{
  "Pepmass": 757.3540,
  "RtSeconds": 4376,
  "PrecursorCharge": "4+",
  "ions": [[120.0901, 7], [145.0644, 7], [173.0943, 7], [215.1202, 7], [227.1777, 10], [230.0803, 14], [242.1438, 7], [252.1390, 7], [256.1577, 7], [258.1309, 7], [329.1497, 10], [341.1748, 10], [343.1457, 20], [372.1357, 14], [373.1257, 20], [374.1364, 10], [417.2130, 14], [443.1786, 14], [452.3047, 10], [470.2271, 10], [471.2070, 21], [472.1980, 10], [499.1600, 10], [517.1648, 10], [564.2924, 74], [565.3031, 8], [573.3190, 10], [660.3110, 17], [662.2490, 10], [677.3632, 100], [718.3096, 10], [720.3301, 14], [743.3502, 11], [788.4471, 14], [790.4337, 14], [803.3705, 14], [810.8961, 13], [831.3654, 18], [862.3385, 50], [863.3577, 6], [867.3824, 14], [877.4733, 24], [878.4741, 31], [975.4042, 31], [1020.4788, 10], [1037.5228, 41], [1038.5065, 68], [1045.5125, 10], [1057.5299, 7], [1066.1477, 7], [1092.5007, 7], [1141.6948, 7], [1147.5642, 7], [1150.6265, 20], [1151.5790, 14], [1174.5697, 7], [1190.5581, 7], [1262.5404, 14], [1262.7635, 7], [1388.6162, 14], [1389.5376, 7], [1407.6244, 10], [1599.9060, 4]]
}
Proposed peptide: GSPC(+57.02)DPTFILSC(+57.02)APC(+57.02)NVIC(+57.02)SIIFQNR (prob. 0.90)
Chemical formula: C129H204N36O40S4
Calculated monoisotopic mass: 3025.3918 Da
Precursor error: -1.6 ppm
Share of listed intensity explained: 41%
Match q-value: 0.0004
Neutral mass: 3025.387 Da
Order not fixed by the main ion series: G1-D5, P6-F8, L10-A13, P14-V17, S20-I21, Q24-R26
Peak identities:
y5	677.3632
y4	564.2924
b8	862.3385
y8	1037.5228
b9	975.4042
y7	877.4733
y9	1150.6265
y3	417.2130
b13-H2O	1388.6162
y13^2	810.8961
b5-H2O	499.1600
b5	517.1648
y8-NH3	1020.4788
y19-H2O^2	1147.5642

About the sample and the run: Proteolysis: trypsin.